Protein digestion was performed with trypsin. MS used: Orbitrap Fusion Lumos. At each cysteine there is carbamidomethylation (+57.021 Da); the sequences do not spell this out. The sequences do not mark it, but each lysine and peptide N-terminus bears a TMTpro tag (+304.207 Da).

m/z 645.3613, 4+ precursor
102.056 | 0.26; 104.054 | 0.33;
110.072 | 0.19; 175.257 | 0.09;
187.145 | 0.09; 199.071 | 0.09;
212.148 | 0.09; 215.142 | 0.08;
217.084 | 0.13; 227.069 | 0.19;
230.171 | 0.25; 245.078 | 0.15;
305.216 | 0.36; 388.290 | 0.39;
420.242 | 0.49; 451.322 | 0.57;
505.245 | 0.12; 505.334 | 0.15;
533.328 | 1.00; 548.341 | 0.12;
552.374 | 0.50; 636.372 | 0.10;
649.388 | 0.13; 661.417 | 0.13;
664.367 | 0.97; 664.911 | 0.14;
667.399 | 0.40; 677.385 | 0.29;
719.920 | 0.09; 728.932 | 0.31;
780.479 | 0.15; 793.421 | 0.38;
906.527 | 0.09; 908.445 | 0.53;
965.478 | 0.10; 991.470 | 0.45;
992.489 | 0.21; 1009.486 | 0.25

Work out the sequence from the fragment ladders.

The precursor m/z of 645.3613 at charge 4+ translates to a neutral mass of 2577.416 Da.

y series from the C-terminal end, starting value H2O + H+ (19.018):
y1 451.322: +432.304 = K(+304.21)
y2 552.374: +101.052 = T
y3 667.399: +115.025 = D
y4 780.479: +113.080 = L/I
Whole peptide (MH+) minus the last y ion: 1797.94 = an open gap

b series, read from the N-terminus, starting from a proton (1.007):
b1 420.242: +419.235 = D with the terminal +304.21
b2 533.328: +113.086 = L/I
b3 664.367: +131.039 = M
b4 793.421: +129.054 = E
b5 908.445: +115.024 = D
b6 1009.486: +101.041 = T

Joining the ladders at b 1009.486 and y 780.479: 789.47 = an open gap

Together the steps give DLMEDT{789.47}LDTK, with each open stretch written as its mass. Each L may be isoleucine.

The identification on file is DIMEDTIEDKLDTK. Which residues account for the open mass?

IEDK[TMTpro] accounts for the 789.47 gap (calc. 789.456).
Calculated mass 2577.403 Da; observed 2577.416 Da.

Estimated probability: 99%
Assigned peaks: [(533.328, "b2"), (664.367, "b3"), (451.322, "y1"), (908.445, "b5"), (552.374, "y2"), (420.242, "b1"), (991.470, "b6-H2O"), (667.399, "y3"), (793.421, "b4"), (305.216, "cleaved tag"), (104.054, "imm. M"), (728.932, "y7^2+"), (677.385, "EDK internal"), (102.056, "imm. E"), (1009.486, "b6"), (227.069, "ED-H2O internal"), (780.479, "y4"), (505.334, "a2"), (245.078, "ED internal"), (217.084, "DT internal"), (649.388, "y3-H2O"), (548.341, "DK internal"), (636.372, "a3"), (719.920, "y7-H2O^2+"), (199.071, "DT-H2O internal"), (187.145, "TI-CO internal"), (215.142, "TI internal")]